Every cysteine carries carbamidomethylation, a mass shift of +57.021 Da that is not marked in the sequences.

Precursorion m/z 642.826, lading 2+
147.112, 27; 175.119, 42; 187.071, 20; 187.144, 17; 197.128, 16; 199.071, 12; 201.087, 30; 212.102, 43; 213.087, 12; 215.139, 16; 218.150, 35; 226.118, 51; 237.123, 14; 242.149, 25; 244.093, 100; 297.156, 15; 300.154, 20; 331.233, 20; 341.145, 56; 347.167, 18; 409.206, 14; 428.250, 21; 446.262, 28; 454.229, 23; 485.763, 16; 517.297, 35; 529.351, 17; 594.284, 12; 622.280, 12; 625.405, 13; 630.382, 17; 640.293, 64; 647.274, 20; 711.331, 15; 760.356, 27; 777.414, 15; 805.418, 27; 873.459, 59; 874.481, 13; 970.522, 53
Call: GGEAPNELADIAK
Probability: 0.99
Molecular formula: C54H89N15O21; Calculated monoisotopic mass: 1283.6357 Da; Bond coverage: 9 of 12; Protein: ATP-dependent RNA helicase mtr4 (MMYC01_201991, A0A175WGU6); Measured neutral mass: 1283.637 Da; Order not shown by the fragments: G1-E3, N6-E7
Peaks accounted for:
- 147.112: y1
- 218.150: y2
- 244.093: b3
- 300.154: LAD internal
- 331.233: y3
- 341.145: PNE internal
- 428.250: y4-18
- 446.262: y4
- 454.229: PNEL internal
- 485.763: y9^2+
- 517.297: y5
- 630.382: y6
- 640.293: PNELAD internal
- 873.459: y8
- 970.522: y9

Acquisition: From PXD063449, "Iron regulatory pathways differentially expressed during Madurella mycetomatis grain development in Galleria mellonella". Species: Madurella mycetomatis. Sample details: strain: MM55; material: mycelia; treatment: iron limitation; time: 7 days; medium: iron-deplete yeast nitrogen base with glucose and glutamine, pH 6.5; extract: SDS lysate, FASP tryptic digest. Proteolysis: trypsin. Spectra were recorded on Q Exactive using HCD fragmentation.